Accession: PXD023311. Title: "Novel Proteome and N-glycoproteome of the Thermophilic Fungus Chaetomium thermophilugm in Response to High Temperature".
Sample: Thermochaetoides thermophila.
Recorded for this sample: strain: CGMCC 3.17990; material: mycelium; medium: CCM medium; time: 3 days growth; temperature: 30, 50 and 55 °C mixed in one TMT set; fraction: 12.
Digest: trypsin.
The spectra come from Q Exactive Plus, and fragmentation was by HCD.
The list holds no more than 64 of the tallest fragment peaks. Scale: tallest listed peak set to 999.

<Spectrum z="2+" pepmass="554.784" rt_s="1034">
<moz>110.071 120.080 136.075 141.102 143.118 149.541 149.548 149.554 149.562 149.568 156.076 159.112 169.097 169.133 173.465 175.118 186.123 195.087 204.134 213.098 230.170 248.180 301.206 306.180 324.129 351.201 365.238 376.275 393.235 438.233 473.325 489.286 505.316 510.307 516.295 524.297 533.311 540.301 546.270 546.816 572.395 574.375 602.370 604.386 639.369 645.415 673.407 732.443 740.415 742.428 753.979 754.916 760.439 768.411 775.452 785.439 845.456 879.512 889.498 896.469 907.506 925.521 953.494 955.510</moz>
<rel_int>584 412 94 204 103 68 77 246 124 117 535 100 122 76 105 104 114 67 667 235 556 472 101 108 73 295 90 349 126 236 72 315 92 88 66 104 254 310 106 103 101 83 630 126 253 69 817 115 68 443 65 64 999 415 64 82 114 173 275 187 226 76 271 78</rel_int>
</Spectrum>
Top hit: [TMT6plex]-YFVEQGH (98%)
Modifications: a TMT 6/10/11-plex tag on the N-terminus; Bond coverage: 6 of 6; Protein: Aspartate aminotransferase (CTHT_0000600, G0RYU4); Position in protein: 254-260; Organism: Chaetomium thermophilum; Measured neutral mass: 1107.553 Da; Cleavage: one end was not made by the enzyme; Stretches of unproven order: none
Ion assignments:
110.071 H immonium
120.080 F immonium
136.075 Y immonium
156.076 y_1
195.087 y_2-H2O
213.098 y_2
230.170 whole tag
324.129 y_3-NH3
365.238 a_1
393.235 b_1
540.301 b_2
546.270 prec-NH3^2
639.369 b_3
740.415 a_4
768.411 b_4
896.469 b_5
953.494 b_6